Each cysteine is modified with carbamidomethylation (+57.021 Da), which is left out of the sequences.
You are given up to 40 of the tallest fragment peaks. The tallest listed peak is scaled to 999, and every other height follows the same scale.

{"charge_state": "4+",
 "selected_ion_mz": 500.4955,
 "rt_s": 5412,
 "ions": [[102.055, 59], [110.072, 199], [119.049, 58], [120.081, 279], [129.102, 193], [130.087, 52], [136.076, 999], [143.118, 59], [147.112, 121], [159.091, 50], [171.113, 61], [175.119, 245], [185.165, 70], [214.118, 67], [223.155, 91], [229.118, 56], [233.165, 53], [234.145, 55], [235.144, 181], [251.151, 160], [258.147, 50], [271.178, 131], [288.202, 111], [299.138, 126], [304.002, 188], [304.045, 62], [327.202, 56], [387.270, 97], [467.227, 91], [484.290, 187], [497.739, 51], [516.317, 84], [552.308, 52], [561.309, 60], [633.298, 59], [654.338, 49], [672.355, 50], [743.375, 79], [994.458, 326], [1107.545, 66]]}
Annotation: y1 +K at 147.11, y2 +S at 234.15, y5 +HDF at 633.30, y8 +PTY at 994.46, y8 2+ at 497.74, y9 +L at 1107.55, y1-H2O at 129.10, y1-NH3 at 130.09, a2 at 235.14, int. IH-CO at 223.16, int. IH at 251.15, int. SEIH at 467.23, immonium E at 102.06, immonium H at 110.07, immonium F at 120.08, immonium Y at 136.08
Possible peptides:
* VYYSEIHLPTYHDFSK - fairly high, 90%
PTMs: none
Calculated monoisotopic mass: 1997.9523 Da
Error: +0.3 ppm
Intensity explained: 59%
Cleavages seen: 5 of 15
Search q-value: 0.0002
Measured neutral mass: 1997.953 Da

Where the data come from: Taxonomy: Helicobacter cinaedi CCUG 18818 = ATCC BAA-847. Digestion protease: trypsin. Run on Q Exactive HF.